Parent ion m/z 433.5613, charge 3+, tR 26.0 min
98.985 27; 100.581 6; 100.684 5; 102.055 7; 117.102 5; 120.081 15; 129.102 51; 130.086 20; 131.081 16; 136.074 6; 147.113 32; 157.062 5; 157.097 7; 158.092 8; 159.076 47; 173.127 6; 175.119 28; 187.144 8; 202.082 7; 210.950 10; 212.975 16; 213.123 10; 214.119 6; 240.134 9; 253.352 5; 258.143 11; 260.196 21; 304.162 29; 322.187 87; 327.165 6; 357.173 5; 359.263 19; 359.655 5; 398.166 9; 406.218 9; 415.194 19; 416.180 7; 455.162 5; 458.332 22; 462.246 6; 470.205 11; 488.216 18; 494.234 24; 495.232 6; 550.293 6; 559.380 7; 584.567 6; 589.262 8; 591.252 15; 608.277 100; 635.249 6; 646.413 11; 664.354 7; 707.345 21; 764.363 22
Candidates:
* EKM(+15.99)TM(+15.99)STVVLK 0.99
Elemental formula: C54H99N13O19S2; Theoretical neutral mass: 1297.6622 Da; Mass error: -0.1 ppm; Intensity explained: 27%; Cleavages seen: 7 of 10
Assigned peaks:
147.113	y1
260.196	y2
359.263	y3
458.332	y4
559.380	y5
646.413	y6
258.143	b2
129.102	y1-H2O
130.086	y1-NH3
240.134	b2-H2O
488.216	b4-H2O
589.262	b5-CH4SO
635.249	b5-H2O
102.055	a1
Probable second peptide in the scan: TGVNGDFR/2 at m/z 433.21, with b2 159.076, y1 175.119, y2 322.187, y4 494.234, y5 608.277, y6 707.345, y7 764.363

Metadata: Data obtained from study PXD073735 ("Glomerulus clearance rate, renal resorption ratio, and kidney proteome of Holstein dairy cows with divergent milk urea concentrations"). Sample origin: Bos taurus. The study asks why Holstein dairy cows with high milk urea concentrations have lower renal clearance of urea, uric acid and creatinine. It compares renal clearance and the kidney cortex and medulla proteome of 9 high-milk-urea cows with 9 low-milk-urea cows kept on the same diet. Sample conditions: strain: German Holstein; material: kidney cortex and medulla; medium: total mixed ration, 15% crude protein. Protease for the digest: trypsin. Spectrometer: Q Exactive HF.